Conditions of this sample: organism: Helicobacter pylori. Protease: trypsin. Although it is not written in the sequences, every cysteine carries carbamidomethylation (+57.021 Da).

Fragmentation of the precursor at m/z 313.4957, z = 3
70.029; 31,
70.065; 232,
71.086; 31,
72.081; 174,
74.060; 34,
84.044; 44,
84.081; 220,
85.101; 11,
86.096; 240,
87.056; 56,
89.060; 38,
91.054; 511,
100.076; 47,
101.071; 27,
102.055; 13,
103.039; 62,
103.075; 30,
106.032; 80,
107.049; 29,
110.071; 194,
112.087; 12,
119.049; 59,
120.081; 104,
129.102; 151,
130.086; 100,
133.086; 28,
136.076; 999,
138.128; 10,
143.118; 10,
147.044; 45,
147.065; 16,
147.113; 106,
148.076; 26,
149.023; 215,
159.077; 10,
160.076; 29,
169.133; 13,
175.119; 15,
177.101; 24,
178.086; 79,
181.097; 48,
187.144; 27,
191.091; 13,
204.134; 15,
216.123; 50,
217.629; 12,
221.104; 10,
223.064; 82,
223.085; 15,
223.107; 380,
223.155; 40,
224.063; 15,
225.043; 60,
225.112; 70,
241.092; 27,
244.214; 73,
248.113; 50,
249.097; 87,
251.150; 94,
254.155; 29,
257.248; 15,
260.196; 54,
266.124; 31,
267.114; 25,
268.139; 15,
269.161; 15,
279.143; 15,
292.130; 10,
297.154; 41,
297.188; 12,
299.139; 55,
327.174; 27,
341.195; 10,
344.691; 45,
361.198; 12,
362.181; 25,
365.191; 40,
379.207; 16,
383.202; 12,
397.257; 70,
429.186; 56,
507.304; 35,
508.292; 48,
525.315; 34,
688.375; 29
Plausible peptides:
1. SYYQHLK (prob. 98%)
Modified residues: none
Formula: C44H63N11O12
Theoretical neutral mass: 937.4658 Da
Share of listed intensity explained: 47%
Cleavages seen: 5 of 6
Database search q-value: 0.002
Protein match: UDP-N-acetylmuramoyl-L-alanyl-D-glutamate--2,6-diaminopimelate ligase (murE, O26027)
Taxon: Helicobacter pylori
Assigned peaks:
147.113  y(1)
74.060  y(1)++
260.196  y(2)
397.257  y(3)
525.315  y(4)
688.375  y(5)
344.691  y(5)++
129.102  y(1)-H2O
130.086  y(1)-NH3
507.304  y(4)-H2O
508.292  y(4)-NH3
223.107  a(2)
379.207  int. QHL
429.186  int. YQH
84.044  imm Q-NH3
84.081  imm K-NH3
86.096  imm L/I
101.071  imm Q
110.071  imm H
136.076  imm Y